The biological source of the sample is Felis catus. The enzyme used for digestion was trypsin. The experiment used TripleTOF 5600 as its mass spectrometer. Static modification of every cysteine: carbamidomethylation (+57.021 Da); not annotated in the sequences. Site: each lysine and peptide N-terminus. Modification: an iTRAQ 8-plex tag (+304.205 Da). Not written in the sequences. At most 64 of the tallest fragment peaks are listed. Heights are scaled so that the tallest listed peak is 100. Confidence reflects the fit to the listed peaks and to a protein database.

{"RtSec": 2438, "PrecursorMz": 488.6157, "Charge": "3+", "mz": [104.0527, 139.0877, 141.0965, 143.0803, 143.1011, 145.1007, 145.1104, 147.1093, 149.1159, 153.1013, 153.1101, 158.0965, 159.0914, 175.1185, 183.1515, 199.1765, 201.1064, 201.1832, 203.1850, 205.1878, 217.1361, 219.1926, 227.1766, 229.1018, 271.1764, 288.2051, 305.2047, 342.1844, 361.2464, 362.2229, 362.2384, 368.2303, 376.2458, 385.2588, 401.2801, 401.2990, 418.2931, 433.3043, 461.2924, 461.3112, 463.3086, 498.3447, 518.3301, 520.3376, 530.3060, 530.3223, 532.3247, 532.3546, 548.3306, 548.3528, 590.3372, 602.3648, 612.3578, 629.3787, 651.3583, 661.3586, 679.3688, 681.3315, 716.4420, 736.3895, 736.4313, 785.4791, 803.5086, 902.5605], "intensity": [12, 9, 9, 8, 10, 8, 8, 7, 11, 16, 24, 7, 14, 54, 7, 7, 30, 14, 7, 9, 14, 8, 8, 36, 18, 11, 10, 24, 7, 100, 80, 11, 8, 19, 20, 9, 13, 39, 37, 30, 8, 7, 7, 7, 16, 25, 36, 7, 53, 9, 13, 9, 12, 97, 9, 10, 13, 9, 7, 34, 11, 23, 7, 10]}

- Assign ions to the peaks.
  104.0527 -> imm M, 175.1185 -> y1, 201.1064 -> internal-PM-CO, 227.1766 -> internal-LL, 229.1018 -> internal-PM, 271.1764 -> y2-NH3, 288.2051 -> y2, 342.1844 -> internal-PML, 362.2384 -> b1, 401.2801 -> y3, 433.3043 -> a2, 461.3112 -> b2, 520.3376 -> a3, 530.3223 -> b3-H2O, 532.3247 -> y4, 548.3306 -> b3, 612.3578 -> y5-NH3, 629.3787 -> y5, 661.3586 -> b4-H2O, 679.3688 -> b4, 736.3895 -> b5, 785.4791 -> y7

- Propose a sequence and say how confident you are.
  GVSMGVPMLLR - firm

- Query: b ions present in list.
  b1, b2, b3, b4 and b5.

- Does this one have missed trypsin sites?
  It has none.